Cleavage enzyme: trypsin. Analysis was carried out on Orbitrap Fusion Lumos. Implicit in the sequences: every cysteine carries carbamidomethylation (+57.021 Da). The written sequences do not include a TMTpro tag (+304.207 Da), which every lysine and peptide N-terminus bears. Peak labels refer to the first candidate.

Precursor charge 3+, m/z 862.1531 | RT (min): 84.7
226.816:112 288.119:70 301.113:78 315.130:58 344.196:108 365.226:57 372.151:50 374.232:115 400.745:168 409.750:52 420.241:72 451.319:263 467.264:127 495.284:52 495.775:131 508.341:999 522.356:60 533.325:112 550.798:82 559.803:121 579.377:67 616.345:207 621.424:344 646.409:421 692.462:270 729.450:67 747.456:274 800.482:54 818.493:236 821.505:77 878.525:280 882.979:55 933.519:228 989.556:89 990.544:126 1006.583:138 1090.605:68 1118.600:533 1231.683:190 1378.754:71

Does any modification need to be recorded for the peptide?
Yes, this peptide carries deamidation on N6.

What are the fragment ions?
int. TAN(deam): 288.119
int. N(deam)GQ: 301.113
int. QGE: 315.130
int. AN(deam)GQ: 372.151
b1: 420.241
y1: 451.319
y7-NH3++: 495.284
y2: 508.341
b2: 533.325
y3: 621.424
b3: 646.409
y4: 692.462
b4-H2O: 729.450
b4: 747.456
b5-H2O: 800.482
b5: 818.493
y5: 821.505
y6: 878.525
b6: 933.519
y7-NH3: 989.556
b7: 990.544
y7: 1006.583
a8: 1090.605
b8: 1118.600
b9: 1231.683
b10: 1378.754

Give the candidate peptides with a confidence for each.
DLLTAN(deam)GQIFTVQGEAIGK (confidence 99%)